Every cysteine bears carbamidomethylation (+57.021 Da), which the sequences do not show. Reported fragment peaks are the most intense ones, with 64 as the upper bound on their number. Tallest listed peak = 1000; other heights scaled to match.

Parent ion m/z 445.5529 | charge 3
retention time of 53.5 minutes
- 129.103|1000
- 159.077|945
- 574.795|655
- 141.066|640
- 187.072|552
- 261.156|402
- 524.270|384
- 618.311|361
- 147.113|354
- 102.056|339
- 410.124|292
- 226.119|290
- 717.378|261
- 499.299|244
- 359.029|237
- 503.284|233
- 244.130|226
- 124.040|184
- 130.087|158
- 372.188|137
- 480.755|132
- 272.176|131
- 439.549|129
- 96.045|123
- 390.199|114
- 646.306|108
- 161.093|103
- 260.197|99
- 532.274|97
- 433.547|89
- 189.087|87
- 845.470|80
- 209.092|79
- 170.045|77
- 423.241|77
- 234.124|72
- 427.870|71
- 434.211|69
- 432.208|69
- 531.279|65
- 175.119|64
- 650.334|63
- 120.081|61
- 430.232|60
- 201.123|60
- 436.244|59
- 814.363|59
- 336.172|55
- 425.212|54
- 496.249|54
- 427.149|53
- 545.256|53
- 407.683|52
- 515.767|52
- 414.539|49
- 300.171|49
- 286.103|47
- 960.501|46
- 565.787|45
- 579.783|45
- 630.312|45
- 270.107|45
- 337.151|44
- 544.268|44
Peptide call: GETSDKVDIENK 0.99
Elemental formula: C54H91N15O24 | Error: +0.5 ppm | Cleavages seen: 10 of 11 | Protein: Cell division control protein 73 (CDC73, Q06697) | Observed mass: 1333.637 Da
Interpreted peaks:
- 129.103|1000 "y(1)-H2O"
- 159.077|945 "a(2)"
- 574.795|655 "y(10) 2+"
- 141.066|640 "?"
- 187.072|552 "b(2)"
- 261.156|402 "y(2)"
- 524.270|384 "y(9) 2+"
- 618.311|361 "y(5)"
- 147.113|354 "y(1)"
- 102.056|339 "Imm-E"
- 410.124|292 "?"
- 226.119|290 "?"
- 717.378|261 "y(6)"
- 499.299|244 "?"
- 359.029|237 "?"
- 503.284|233 "y(4)"
- 244.130|226 "y(2)-NH3"
- 124.040|184 "?"
- 130.087|158 "y(1)-NH3"
- 372.188|137 "y(3)-H2O"
- 480.755|132 "y(8) 2+"
- 272.176|131 "?"
- 439.549|129 "parent-H2O 3+"
- 96.045|123 "?"
- 390.199|114 "y(3)"
- 646.306|108 "?"
- 161.093|103 "internal TS-CO"
- 260.197|99 "?"
- 532.274|97 "?"
- 433.547|89 "?"
- 189.087|87 "internal TS"
- 845.470|80 "y(7)"
- 209.092|79 "?"
- 170.045|77 "?"
- 423.241|77 "y(7) 2+"
- 234.124|72 "?"
- 427.870|71 "?"
- 434.211|69 "?"
- 432.208|69 "internal TSDK"
- 531.279|65 "?"
- 175.119|64 "?"
- 650.334|63 "?"
- 120.081|61 "?"
- 430.232|60 "internal SDKV"
- 201.123|60 "?"
- 436.244|59 "?"
- 814.363|59 "b(8)-H2O"
- 336.172|55 "?"
- 425.212|54 "?"
- 496.249|54 "?"
- 427.149|53 "?"
- 545.256|53 "?"
- 407.683|52 "b(8)-H2O 2+"
- 515.767|52 "?"
- 414.539|49 "?"
- 300.171|49 "?"
- 286.103|47 "?"
- 960.501|46 "y(8)"
- 565.787|45 "y(10)-H2O 2+"
- 579.783|45 "?"
- 630.312|45 "y(11)-H2O 2+"
- 270.107|45 "b(3)-H2O"
- 337.151|44 "?"
- 544.268|44 "?"

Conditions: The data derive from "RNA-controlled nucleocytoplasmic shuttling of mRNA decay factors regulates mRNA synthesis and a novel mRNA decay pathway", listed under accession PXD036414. The origin of the sample is Saccharomyces cerevisiae. Sample details: treatment: anti-FLAG pull-down (bait Xrn1-FLAG); extract: SDS-PAGE in-gel tryptic digest. For digestion, trypsin was used. Mass spectrometer Q Exactive, fragmentation HCD.